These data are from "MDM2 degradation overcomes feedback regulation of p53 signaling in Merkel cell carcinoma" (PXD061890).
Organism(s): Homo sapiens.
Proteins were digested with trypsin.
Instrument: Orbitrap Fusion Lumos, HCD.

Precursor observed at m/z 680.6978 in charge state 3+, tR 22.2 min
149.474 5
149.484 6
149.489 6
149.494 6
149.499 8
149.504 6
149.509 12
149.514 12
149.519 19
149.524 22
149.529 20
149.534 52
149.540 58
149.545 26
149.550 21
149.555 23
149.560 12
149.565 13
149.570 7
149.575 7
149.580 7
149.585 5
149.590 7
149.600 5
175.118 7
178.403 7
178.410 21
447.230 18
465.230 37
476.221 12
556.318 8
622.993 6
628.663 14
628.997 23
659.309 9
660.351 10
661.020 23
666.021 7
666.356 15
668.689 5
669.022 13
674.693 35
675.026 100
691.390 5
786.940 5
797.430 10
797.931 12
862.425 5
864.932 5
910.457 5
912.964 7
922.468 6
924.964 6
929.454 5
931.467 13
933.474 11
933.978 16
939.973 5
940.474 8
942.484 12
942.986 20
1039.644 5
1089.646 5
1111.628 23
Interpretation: (+304.21)-TITVALADGGRPDNTGR with a sodium ion in place of a proton (+21.982 Da); the site is not settled (very low)
Precursor neutral mass: 2039.072 Da
Ions assigned: 175.118 (y1), 447.230 (y4), 465.230 (y9^2), 659.309 (y6), 674.693 (precursor-H2O^3), 675.026 (precursor-NH3^3), 691.390 (b11^2), 797.430 (b13^2), 797.931 (b13^2+i), 924.964 (b16-NH3^2), 929.454 (y9), 1111.628 (b8)